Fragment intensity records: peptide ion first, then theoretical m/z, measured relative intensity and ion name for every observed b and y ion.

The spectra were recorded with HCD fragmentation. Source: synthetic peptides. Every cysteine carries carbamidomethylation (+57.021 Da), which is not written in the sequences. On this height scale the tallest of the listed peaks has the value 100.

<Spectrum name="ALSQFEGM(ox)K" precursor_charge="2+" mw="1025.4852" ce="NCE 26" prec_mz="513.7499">
<msms>
  <p x="147.11" h="3" annotation="y1"/>
  <p x="185.13" h="42" annotation="b2"/>
  <p x="272.16" h="7" annotation="b3"/>
  <p x="294.15" h="1" annotation="y2"/>
  <p x="351.17" h="10" annotation="y3"/>
  <p x="378.17" h="3" annotation="y6²⁺"/>
  <p x="400.22" h="2" annotation="b4"/>
  <p x="421.69" h="21" annotation="y7²⁺"/>
  <p x="478.23" h="8" annotation="y8²⁺"/>
  <p x="480.21" h="10" annotation="y4"/>
  <p x="547.29" h="2" annotation="b5"/>
  <p x="627.28" h="38" annotation="y5"/>
  <p x="755.34" h="12" annotation="y6"/>
  <p x="842.37" h="100" annotation="y7"/>
  <p x="955.46" h="1" annotation="y8"/>
</msms>
</Spectrum>

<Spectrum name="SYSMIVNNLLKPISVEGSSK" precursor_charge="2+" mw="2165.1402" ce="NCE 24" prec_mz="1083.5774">
<msms>
  <p x="147.11" h="3" annotation="y1"/>
  <p x="234.14" h="6" annotation="y2"/>
  <p x="321.18" h="5" annotation="y3"/>
  <p x="338.13" h="6" annotation="b3"/>
  <p x="378.20" h="23" annotation="y4"/>
  <p x="469.18" h="9" annotation="b4"/>
  <p x="507.24" h="18" annotation="y5"/>
  <p x="582.26" h="14" annotation="b5"/>
  <p x="606.31" h="4" annotation="y6"/>
  <p x="681.33" h="6" annotation="b6"/>
  <p x="693.34" h="19" annotation="y7"/>
  <p x="743.42" h="9" annotation="y14²⁺"/>
  <p x="792.95" h="15" annotation="y15²⁺"/>
  <p x="849.49" h="4" annotation="y16²⁺"/>
  <p x="903.48" h="100" annotation="y9"/>
  <p x="909.41" h="6" annotation="b8"/>
  <p x="915.01" h="8" annotation="y17²⁺"/>
  <p x="958.53" h="17" annotation="y18²⁺"/>
  <p x="1022.50" h="18" annotation="b9"/>
  <p x="1031.57" h="36" annotation="y10"/>
  <p x="1135.58" h="13" annotation="b10"/>
  <p x="1144.66" h="26" annotation="y11"/>
  <p x="1257.74" h="8" annotation="y12"/>
  <p x="1263.68" h="12" annotation="b11"/>
  <p x="1371.78" h="11" annotation="y13"/>
  <p x="1485.83" h="22" annotation="y14"/>
  <p x="1560.85" h="2" annotation="b14"/>
  <p x="1584.90" h="18" annotation="y15"/>
  <p x="1659.91" h="6" annotation="b15"/>
  <p x="1788.96" h="6" annotation="b16"/>
</msms>
</Spectrum>

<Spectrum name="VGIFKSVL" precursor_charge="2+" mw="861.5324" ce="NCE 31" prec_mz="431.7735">
<msms>
  <p x="132.10" h="62" annotation="y1"/>
  <p x="157.10" h="50" annotation="b2"/>
  <p x="270.18" h="21" annotation="b3"/>
  <p x="297.19" h="19" annotation="y5²⁺"/>
  <p x="446.30" h="67" annotation="y4"/>
  <p x="593.37" h="100" annotation="y5"/>
  <p x="632.38" h="70" annotation="b6"/>
  <p x="731.45" h="17" annotation="b7"/>
  <p x="763.47" h="62" annotation="y7"/>
</msms>
</Spectrum>

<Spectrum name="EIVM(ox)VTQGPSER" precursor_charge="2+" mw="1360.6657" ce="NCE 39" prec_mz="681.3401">
<msms>
  <p x="175.12" h="31" annotation="y1"/>
  <p x="243.13" h="44" annotation="b2"/>
  <p x="304.16" h="5" annotation="y2"/>
  <p x="342.20" h="14" annotation="b3"/>
  <p x="391.19" h="1" annotation="y3"/>
  <p x="488.25" h="22" annotation="y4"/>
  <p x="489.24" h="5" annotation="b4"/>
  <p x="545.27" h="56" annotation="y5"/>
  <p x="673.33" h="31" annotation="y6"/>
  <p x="774.37" h="100" annotation="y7"/>
  <p x="873.44" h="75" annotation="y8"/>
  <p x="874.43" h="13" annotation="b8"/>
  <p x="1020.48" h="8" annotation="y9"/>
  <p x="1119.55" h="1" annotation="y10"/>
</msms>
</Spectrum>

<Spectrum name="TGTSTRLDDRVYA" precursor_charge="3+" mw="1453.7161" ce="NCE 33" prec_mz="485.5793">
<msms>
  <p x="159.08" h="22" annotation="b2"/>
  <p x="253.12" h="6" annotation="y2"/>
  <p x="260.12" h="2" annotation="b3"/>
  <p x="504.27" h="2" annotation="y8²⁺"/>
  <p x="508.29" h="9" annotation="y4"/>
  <p x="552.28" h="3" annotation="b10²⁺"/>
  <p x="554.79" h="15" annotation="y9²⁺"/>
  <p x="598.31" h="53" annotation="y10²⁺"/>
  <p x="604.30" h="3" annotation="b6"/>
  <p x="623.31" h="15" annotation="y5"/>
  <p x="648.83" h="73" annotation="y11²⁺"/>
  <p x="677.34" h="100" annotation="y12²⁺"/>
  <p x="738.34" h="3" annotation="y6"/>
  <p x="851.43" h="3" annotation="y7"/>
</msms>
</Spectrum>

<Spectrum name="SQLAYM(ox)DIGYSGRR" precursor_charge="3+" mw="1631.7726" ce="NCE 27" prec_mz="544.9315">
<msms>
  <p x="216.10" h="41" annotation="b2"/>
  <p x="329.18" h="9" annotation="b3"/>
  <p x="400.22" h="2" annotation="b4"/>
  <p x="404.72" h="7" annotation="y7²⁺"/>
  <p x="462.24" h="2" annotation="y8²⁺"/>
  <p x="535.76" h="5" annotation="y9²⁺"/>
  <p x="617.29" h="27" annotation="y10²⁺"/>
  <p x="652.81" h="56" annotation="y11²⁺"/>
  <p x="695.36" h="1" annotation="y6"/>
  <p x="709.35" h="100" annotation="y12²⁺"/>
  <p x="808.44" h="1" annotation="y7"/>
</msms>
</Spectrum>

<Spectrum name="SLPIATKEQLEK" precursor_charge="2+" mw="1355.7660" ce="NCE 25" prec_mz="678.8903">
<msms>
  <p x="147.11" h="2" annotation="y1"/>
  <p x="201.12" h="4" annotation="b2"/>
  <p x="276.16" h="1" annotation="y2"/>
  <p x="298.18" h="2" annotation="b3"/>
  <p x="578.83" h="100" annotation="y10²⁺"/>
  <p x="635.37" h="1" annotation="y11²⁺"/>
  <p x="646.34" h="2" annotation="y5"/>
  <p x="774.44" h="2" annotation="y6"/>
  <p x="875.48" h="4" annotation="y7"/>
  <p x="946.52" h="7" annotation="y8"/>
  <p x="1059.60" h="2" annotation="y9"/>
  <p x="1156.66" h="7" annotation="y10"/>
</msms>
</Spectrum>

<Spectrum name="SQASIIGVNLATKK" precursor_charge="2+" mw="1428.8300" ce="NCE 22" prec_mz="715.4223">
<msms>
  <p x="147.11" h="9" annotation="y1"/>
  <p x="216.10" h="44" annotation="b2"/>
  <p x="275.21" h="4" annotation="y2"/>
  <p x="287.14" h="22" annotation="b3"/>
  <p x="374.17" h="11" annotation="b4"/>
  <p x="376.26" h="5" annotation="y3"/>
  <p x="447.29" h="3" annotation="y4"/>
  <p x="487.25" h="19" annotation="b5"/>
  <p x="572.36" h="17" annotation="y11²⁺"/>
  <p x="600.34" h="21" annotation="b6"/>
  <p x="607.88" h="47" annotation="y12²⁺"/>
  <p x="674.42" h="14" annotation="y6"/>
  <p x="756.43" h="4" annotation="b8"/>
  <p x="773.49" h="12" annotation="y7"/>
  <p x="830.51" h="95" annotation="y8"/>
  <p x="943.59" h="100" annotation="y9"/>
  <p x="1056.68" h="21" annotation="y10"/>
  <p x="1143.71" h="30" annotation="y11"/>
  <p x="1214.75" h="38" annotation="y12"/>
</msms>
</Spectrum>

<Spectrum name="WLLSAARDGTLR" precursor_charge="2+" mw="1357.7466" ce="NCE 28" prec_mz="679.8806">
<msms>
  <p x="175.12" h="42" annotation="y1"/>
  <p x="288.20" h="4" annotation="y2"/>
  <p x="300.17" h="34" annotation="b2"/>
  <p x="413.25" h="6" annotation="b3"/>
  <p x="430.24" h="4" annotation="y8²⁺"/>
  <p x="446.27" h="100" annotation="y4"/>
  <p x="473.76" h="4" annotation="y9²⁺"/>
  <p x="530.30" h="6" annotation="y10²⁺"/>
  <p x="561.30" h="8" annotation="y5"/>
  <p x="586.84" h="6" annotation="y11²⁺"/>
  <p x="798.46" h="4" annotation="b7"/>
  <p x="913.49" h="70" annotation="b8"/>
  <p x="1059.59" h="4" annotation="y10"/>
  <p x="1071.56" h="2" annotation="b10"/>
  <p x="1184.64" h="20" annotation="b11"/>
</msms>
</Spectrum>

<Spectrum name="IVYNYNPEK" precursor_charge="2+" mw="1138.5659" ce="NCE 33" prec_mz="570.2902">
<msms>
  <p x="147.11" h="13" annotation="y1"/>
  <p x="213.16" h="30" annotation="b2"/>
  <p x="244.13" h="1" annotation="y4²⁺"/>
  <p x="276.16" h="4" annotation="y2"/>
  <p x="373.21" h="74" annotation="y3"/>
  <p x="487.25" h="17" annotation="y4"/>
  <p x="650.31" h="20" annotation="y5"/>
  <p x="764.36" h="26" annotation="y6"/>
  <p x="927.42" h="100" annotation="y7"/>
  <p x="1026.49" h="18" annotation="y8"/>
</msms>
</Spectrum>

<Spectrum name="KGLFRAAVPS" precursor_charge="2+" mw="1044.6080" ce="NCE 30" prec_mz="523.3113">
<msms>
  <p x="106.05" h="2" annotation="y1"/>
  <p x="186.12" h="1" annotation="b2"/>
  <p x="203.10" h="100" annotation="y2"/>
  <p x="302.17" h="3" annotation="y3"/>
  <p x="372.73" h="5" annotation="b7²⁺"/>
  <p x="422.26" h="24" annotation="b8²⁺"/>
  <p x="470.79" h="13" annotation="b9²⁺"/>
  <p x="600.35" h="1" annotation="y6"/>
  <p x="602.38" h="1" annotation="b5"/>
  <p x="744.45" h="6" annotation="b7"/>
  <p x="747.41" h="5" annotation="y7"/>
  <p x="843.52" h="72" annotation="b8"/>
  <p x="860.50" h="4" annotation="y8"/>
  <p x="917.52" h="19" annotation="y9"/>
</msms>
</Spectrum>